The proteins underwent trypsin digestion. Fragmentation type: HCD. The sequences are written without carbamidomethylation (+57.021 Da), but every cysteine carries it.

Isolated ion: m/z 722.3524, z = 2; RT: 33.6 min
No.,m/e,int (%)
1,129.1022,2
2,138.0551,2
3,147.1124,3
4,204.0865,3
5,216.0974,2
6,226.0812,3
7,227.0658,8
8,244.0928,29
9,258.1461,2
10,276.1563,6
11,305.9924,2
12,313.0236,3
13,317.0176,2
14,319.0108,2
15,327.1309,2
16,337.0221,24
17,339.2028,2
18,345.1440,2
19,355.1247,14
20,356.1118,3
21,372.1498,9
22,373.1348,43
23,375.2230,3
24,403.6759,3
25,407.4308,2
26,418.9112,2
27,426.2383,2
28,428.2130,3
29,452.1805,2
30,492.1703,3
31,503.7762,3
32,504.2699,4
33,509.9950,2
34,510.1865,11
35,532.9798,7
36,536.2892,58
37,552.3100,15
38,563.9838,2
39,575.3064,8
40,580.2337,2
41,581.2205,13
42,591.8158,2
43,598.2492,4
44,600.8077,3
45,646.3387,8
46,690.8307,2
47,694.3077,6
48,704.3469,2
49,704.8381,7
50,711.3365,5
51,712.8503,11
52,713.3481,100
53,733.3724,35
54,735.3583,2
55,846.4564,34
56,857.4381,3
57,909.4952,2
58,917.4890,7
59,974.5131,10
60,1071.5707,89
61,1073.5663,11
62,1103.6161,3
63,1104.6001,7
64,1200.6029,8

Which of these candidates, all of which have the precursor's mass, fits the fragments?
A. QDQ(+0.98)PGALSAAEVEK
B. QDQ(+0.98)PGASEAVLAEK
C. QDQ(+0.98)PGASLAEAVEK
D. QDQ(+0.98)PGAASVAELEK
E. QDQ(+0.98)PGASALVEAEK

It's A: QDQ(+0.98)PGALSAAEVEK.

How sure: 0.99
Marked peaks: y1 at 147.1124 | y2 at 276.1563 | y3 at 375.2230 | y4 at 504.2699 | y5 at 575.3064 | y6 at 646.3387 | y7 at 733.3724 | y8 at 846.4564 | y9 at 917.4890 | y10 at 974.5131 | y11 at 1071.5707 | y11^2 at 536.2892 | y12 at 1200.6029 | y12^2 at 600.8077 | b2 at 244.0928 | b3 at 373.1348 | b6 at 598.2492 | b7 at 711.3365 | y1-H2O at 129.1022 | y2-H2O at 258.1461 | b2-H2O at 226.0812 | b2-NH3 at 227.0658 | b3-H2O at 355.1247 | b3-NH3 at 356.1118 | b4-H2O at 452.1805 | b5-NH3 at 510.1865 | b6-H2O at 580.2337 | b6-NH3 at 581.2205 | b7-NH3 at 694.3077 | a2 at 216.0974 | a3 at 345.1440 | parent-H2O^2 at 713.3481 | internal PGAL at 339.2028